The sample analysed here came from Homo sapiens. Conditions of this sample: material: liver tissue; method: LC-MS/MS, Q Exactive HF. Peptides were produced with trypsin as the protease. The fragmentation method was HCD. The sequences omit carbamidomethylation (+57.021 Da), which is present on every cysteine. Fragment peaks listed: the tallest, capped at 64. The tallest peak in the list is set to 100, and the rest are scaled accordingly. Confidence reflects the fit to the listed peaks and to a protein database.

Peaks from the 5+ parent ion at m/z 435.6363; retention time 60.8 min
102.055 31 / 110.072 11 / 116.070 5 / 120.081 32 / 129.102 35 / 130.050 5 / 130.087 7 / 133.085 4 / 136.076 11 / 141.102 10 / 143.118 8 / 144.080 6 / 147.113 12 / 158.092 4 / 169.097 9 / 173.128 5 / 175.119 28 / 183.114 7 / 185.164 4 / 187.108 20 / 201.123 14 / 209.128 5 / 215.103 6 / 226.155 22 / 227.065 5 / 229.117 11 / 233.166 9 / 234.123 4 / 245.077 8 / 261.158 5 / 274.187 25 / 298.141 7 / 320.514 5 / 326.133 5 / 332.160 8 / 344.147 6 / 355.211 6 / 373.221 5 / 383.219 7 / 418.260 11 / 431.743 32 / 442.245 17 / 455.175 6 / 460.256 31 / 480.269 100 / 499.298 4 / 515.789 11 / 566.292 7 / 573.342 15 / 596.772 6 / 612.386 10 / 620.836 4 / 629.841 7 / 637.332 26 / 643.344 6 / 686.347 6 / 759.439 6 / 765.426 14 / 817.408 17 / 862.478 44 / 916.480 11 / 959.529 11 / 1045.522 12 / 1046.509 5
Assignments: 175.119 -> y1 +R, 274.187 -> y2 +V, 566.292 -> y4 +YE, 637.332 -> y5 +A, 765.426 -> y6 +K, 383.219 -> y6^2, 862.478 -> y7 +P, 431.743 -> y7^2, 959.529 -> y8 +P, 480.269 -> y8^2, 320.514 -> y8^3, 515.789 -> y9^2 +A, 629.841 -> y11^2 +EV, 226.155 -> b2 +KP, 373.221 -> b3 +F, 460.256 -> b4 +S, 573.342 -> b5 +I, 817.408 -> b7 +ED, 916.480 -> b8 +V, 1045.522 -> b9 +E, 158.092 -> y1-NH3, 620.836 -> y11-H2O^2, 209.128 -> b2-NH3, 355.211 -> b3-H2O, 442.245 -> b4-H2O, 141.102 -> internal AP-CO, 169.097 -> internal AP, 173.128 -> internal SI-CO, 183.114 -> internal SI-H2O, 187.108 -> internal DV-CO, 201.123 -> internal SI, 215.103 -> internal DV, 227.065 -> internal ED-H2O, 229.117 -> internal VE, 245.077 -> internal ED, 326.133 -> internal EDV-H2O, 332.160 -> internal PFS, 344.147 -> internal EDV, 686.347 -> internal PPKAYE, 102.055 -> immonium E, 120.081 -> immonium F, 136.076 -> immonium Y
Possible peptides:
  KPFSIEDVEVAPPKAYEVR (99%)
Modifications: none; Calculated monoisotopic mass: 2173.1419 Da; Precursor error: +1.5 ppm; Matched intensity: 79%; Organism: Homo sapiens; Order taken from the database: K1-P2, E6-D7, Y16-E17